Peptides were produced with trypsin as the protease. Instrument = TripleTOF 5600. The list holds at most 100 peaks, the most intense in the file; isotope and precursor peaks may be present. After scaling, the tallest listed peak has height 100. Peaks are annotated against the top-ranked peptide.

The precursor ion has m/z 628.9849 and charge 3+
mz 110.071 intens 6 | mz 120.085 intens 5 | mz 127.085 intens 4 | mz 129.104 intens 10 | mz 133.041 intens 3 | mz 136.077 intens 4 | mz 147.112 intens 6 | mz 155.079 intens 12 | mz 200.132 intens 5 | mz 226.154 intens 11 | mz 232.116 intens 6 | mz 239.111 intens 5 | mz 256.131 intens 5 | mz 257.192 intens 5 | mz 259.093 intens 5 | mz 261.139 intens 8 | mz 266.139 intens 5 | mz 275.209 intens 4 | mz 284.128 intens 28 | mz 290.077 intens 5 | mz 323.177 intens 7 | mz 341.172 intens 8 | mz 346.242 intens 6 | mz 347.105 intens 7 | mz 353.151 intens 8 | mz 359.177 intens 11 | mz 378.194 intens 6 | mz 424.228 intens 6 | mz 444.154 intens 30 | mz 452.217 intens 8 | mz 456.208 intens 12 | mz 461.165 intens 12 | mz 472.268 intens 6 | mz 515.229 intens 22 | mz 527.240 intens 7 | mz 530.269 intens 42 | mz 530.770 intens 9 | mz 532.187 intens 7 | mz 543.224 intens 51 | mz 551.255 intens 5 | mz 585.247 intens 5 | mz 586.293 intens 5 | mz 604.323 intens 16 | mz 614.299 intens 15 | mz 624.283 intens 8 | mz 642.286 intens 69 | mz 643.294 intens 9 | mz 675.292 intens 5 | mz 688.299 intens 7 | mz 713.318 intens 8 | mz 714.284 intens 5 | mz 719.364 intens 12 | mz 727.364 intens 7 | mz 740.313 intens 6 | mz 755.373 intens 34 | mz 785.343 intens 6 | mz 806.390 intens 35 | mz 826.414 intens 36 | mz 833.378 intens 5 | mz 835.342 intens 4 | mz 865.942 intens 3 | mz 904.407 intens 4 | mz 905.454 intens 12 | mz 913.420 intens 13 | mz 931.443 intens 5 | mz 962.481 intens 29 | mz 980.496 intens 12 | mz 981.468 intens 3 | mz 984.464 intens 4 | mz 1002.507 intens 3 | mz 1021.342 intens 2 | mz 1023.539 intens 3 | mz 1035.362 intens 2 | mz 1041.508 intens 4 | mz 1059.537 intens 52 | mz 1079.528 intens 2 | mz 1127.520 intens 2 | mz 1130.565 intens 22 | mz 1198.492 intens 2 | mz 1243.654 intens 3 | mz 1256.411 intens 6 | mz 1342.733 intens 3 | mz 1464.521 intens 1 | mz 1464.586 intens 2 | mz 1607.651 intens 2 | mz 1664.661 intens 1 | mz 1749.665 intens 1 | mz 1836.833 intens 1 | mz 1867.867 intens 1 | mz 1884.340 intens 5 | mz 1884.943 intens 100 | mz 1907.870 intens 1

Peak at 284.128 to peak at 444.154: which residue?
They sit 160.026 apart, and that matches cysteine (C) with carbamidomethylation (residue mass 160.031).

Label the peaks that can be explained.
a(2) (127.085) | y(1)-H2O (129.104) | imm. C(cam) (133.041) | y(1) (147.112) | b(2) (155.079) | a(3) (256.131) | int(EE) (259.093) | y(2) (275.209) | b(3) (284.128) | y(3) (346.242) | int(GEC[Carbamidomethyl]) (347.105) | int(C[Carbamidomethyl]VV) (359.177) | b(4) (444.154) | int(PGVSD) (456.208) | a(5) (515.229) | y(10)²⁺ (530.269) | y(10)²⁺ M+1 (530.770) | b(5) (543.224) | y(5) (604.323) | a(6) (614.299) | b(6)-H2O (624.283) | b(6) (642.286) | b(6) M+1 (643.294) | y(6) (719.364) | b(7) (755.373) | y(7) (806.390) | b(8) (826.414) | y(16)²⁺ (865.942) | y(8) (905.454) | y(9) (962.481) | b(10) (980.496) | y(10)-H2O (1041.508) | y(10) (1059.537) | y(11) (1130.565) | y(12) (1243.654) | y(13) (1342.733) | precursor (1884.943)

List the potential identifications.
  PGEC[Carbamidomethyl]VVIAPGVSDEEAKK [near certain, 99%]

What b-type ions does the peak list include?
b2, b3, b4, b5, b6, b7, b8 and b10.

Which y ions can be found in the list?
y1, y2, y3, y5, y6, y7, y8, y9, y10, y11, y12, y13 and y16.

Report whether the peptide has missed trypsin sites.
The chain stayed uncut after K17, which makes 1.

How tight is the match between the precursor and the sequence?
The expected m/z is 628.9839, making the error +1.6 ppm.